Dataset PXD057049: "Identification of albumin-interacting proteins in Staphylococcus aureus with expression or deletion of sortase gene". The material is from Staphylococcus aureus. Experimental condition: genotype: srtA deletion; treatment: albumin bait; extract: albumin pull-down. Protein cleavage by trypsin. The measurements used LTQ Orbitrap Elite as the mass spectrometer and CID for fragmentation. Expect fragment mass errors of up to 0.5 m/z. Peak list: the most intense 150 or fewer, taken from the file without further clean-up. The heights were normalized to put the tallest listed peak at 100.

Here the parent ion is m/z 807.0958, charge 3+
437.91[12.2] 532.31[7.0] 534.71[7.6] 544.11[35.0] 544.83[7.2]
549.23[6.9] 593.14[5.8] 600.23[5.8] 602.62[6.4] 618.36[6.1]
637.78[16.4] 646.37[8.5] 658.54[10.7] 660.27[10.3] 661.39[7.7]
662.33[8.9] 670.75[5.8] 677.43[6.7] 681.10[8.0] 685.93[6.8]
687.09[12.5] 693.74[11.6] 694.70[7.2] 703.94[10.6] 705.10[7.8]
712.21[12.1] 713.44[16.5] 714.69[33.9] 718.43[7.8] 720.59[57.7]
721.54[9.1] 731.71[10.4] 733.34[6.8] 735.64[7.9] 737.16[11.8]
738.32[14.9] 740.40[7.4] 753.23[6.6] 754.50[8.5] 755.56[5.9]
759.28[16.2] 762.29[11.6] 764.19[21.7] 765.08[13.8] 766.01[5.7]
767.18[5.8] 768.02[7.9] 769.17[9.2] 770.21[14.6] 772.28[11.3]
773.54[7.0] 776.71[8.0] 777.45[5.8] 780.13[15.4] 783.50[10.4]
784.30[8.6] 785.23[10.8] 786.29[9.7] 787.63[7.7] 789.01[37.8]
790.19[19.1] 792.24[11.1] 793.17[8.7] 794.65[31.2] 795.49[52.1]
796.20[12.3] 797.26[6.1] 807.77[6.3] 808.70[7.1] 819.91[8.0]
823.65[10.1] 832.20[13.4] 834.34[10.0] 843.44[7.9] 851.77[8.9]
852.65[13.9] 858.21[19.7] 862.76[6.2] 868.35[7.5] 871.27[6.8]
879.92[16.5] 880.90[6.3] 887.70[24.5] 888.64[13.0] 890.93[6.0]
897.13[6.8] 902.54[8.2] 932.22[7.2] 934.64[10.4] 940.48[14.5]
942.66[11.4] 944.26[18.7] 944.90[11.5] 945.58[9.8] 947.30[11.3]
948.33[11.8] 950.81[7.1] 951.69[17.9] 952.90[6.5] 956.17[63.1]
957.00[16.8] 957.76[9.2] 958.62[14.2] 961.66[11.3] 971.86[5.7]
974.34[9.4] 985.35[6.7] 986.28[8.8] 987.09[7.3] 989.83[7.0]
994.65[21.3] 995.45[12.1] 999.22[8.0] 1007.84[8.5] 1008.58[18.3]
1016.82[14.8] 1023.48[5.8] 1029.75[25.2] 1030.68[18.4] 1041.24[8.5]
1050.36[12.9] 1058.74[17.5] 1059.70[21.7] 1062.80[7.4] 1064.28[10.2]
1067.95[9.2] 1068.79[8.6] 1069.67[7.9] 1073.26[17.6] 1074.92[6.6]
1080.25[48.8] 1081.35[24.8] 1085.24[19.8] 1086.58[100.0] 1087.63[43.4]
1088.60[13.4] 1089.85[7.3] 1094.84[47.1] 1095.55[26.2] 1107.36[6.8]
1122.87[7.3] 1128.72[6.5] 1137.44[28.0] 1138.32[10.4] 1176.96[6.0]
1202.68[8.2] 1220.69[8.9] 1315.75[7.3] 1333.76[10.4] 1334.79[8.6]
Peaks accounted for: y9 (1086.58), y9++ (544.11), y13++ (794.65), y15++ (887.70), y16++ (956.17), y17++ (1029.75), y18++ (1080.25), y18+++ (720.59), b5 (646.37), b8 (945.58), b10 (1220.69), b11 (1333.76), b17++ (1016.82), b18++ (1073.26), y9 isotope (1087.63), b11 isotope (1334.79)
Hits:
- LFTFHADIC[+71.0371]TLPDTEKQIKK - 70%
Neutral mass: 2418.266 Da